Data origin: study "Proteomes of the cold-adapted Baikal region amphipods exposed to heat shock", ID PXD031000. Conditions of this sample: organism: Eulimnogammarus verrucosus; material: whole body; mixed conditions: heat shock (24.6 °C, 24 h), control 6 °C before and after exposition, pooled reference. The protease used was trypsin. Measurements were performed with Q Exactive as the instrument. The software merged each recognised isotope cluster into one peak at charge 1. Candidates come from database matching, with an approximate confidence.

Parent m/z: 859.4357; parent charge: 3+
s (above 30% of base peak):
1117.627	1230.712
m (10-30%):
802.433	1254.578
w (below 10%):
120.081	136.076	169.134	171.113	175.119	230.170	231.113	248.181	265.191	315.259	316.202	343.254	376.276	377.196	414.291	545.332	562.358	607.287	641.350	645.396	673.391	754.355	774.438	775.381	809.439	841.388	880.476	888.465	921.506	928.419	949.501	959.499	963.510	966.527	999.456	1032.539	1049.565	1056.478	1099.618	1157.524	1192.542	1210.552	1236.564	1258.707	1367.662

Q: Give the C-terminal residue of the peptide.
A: The residue is arginine (R).

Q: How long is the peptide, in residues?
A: It has 21 residues.

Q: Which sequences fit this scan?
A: (+229.16)-LAMQEFM(+15.99)ILPTGASSFTEAMR [90%]

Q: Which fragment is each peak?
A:
120.081 → Imm-F
175.119 → y1
230.170 → whole tag
315.259 → a1
343.254 → b1
377.196 → y3
414.291 → b2
545.332 → b3
607.287 → y5
645.396 → a4
673.391 → b4
754.355 → y6
774.438 → a5
802.433 → b5
841.388 → y7
921.506 → a6
928.419 → y8
949.501 → b6
999.456 → y9
1032.539 → b7-CH4SO
1056.478 → y10
1157.524 → y11
1236.564 → y12-H2O
1254.578 → y12
1258.707 → b9-CH4SO
1367.662 → y13

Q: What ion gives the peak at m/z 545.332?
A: The peak at m/z 545.332 comes from b3, that is, the first 3 residues (LAM), charge 1+.